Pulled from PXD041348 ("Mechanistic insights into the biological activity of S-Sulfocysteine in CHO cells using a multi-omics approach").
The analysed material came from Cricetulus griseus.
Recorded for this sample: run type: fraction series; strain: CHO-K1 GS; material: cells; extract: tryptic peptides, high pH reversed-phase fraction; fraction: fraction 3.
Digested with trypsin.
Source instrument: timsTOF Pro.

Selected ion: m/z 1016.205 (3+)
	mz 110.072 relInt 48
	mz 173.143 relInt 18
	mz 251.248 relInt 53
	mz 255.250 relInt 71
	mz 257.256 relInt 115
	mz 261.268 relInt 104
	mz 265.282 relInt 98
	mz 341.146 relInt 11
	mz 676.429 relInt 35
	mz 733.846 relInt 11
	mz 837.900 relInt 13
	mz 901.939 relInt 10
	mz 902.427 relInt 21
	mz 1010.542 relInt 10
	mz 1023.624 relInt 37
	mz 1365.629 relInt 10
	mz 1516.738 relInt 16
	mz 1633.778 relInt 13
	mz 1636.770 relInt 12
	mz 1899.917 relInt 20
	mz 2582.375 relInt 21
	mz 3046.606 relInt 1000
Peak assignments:
| m/z | ion |
|---|---|
| 676.429 | y3 |
| 1023.624 | y6 |
| 2582.375 | y22 |
| 1633.778 | b13-H2O |
| 1010.542 | parent-NH3^3 |
| 3046.606 | parent |
| 110.072 | immonium H |
Leading candidate: [TMTpro]-C[Carbamidomethyl]PQNSSGETVTSVTSLAPLHPQK[TMTpro], probability 60%
Precursor neutral mass: 3045.593 Da